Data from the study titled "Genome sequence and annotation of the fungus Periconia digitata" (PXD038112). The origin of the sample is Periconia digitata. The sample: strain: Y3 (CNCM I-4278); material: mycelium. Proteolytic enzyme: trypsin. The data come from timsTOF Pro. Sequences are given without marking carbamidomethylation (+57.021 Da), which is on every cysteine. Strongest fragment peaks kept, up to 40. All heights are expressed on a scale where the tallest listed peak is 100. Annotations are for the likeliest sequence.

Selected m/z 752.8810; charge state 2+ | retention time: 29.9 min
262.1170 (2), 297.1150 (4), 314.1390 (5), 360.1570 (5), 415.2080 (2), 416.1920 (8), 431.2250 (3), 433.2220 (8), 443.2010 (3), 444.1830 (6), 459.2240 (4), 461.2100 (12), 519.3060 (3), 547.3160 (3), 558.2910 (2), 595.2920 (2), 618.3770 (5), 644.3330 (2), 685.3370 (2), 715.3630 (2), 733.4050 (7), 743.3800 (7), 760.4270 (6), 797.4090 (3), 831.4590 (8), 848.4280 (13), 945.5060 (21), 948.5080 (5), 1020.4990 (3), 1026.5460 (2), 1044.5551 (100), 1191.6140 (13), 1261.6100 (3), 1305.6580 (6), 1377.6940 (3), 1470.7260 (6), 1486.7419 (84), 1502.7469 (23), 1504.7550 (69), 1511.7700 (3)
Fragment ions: 519.31 [y5] | 618.38 [y6] | 733.41 [y7] | 848.43 [y8] | 1044.56 [y10] | 1191.61 [y11] | 1305.66 [y12] | 461.21 [b4] | 1026.55 [y10-H2O] | 644.33 [y12-H2O^2] | 297.12 [b3-NH3] | 443.20 [b4-H2O] | 444.18 [b4-NH3] | 1504.76 [prec]
Proposed sequence: QANFPVDDVSAITK
P(correct): 0.99
Molecular formula: C66H105N17O23
Calculated monoisotopic mass: 1503.7569 Da
Explained intensity: 52%
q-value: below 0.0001
Taxon: Periconia digitata
Precursor neutral mass: 1503.747 Da